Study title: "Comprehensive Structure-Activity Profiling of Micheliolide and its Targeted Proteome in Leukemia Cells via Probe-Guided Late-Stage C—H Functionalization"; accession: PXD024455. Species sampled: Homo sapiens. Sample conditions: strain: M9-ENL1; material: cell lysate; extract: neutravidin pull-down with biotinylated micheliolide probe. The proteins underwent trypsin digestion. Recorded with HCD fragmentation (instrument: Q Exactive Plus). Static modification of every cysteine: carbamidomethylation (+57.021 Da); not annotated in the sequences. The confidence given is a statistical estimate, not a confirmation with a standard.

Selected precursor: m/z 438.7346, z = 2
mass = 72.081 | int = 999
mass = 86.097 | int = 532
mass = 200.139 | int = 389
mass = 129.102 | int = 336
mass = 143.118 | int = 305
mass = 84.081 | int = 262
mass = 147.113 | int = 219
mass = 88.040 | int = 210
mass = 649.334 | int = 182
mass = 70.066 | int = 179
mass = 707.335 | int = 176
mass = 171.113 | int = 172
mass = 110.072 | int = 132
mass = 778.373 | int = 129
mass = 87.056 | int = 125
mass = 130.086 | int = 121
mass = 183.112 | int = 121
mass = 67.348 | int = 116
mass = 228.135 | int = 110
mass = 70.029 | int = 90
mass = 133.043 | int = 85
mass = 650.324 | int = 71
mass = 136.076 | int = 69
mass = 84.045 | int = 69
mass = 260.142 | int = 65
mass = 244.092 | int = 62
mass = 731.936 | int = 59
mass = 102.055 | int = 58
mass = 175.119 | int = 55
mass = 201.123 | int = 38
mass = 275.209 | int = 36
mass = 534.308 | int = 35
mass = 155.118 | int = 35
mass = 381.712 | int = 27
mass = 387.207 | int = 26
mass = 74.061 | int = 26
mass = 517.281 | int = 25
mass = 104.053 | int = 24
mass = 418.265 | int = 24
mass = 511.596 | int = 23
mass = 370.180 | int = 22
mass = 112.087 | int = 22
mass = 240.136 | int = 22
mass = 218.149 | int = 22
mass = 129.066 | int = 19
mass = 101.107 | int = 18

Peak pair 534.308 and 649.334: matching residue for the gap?
The distance between the peaks is 115.026, which fits the residue mass of aspartate (D), 115.027.

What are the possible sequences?
NLDQMKK, confident, 98%

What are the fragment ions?
imm L/I at 86.097, a2 at 200.139, y1-H2O at 129.102, imm K-NH3 at 84.081, y1 at 147.113, imm D at 88.040, y5 at 649.334, a1 at 87.056, y1-NH3 at 130.086, b2 at 228.135, imm Q-NH3 at 84.045, y2 at 275.209, y4 at 534.308, y6^2 at 381.712, y4-NH3 at 517.281, imm M at 104.053, imm K at 101.107

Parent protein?
Protein diaphanous homolog 1 (DIAPH1, O60610), residues 1058 to 1064.

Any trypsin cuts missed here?
1, located after K6.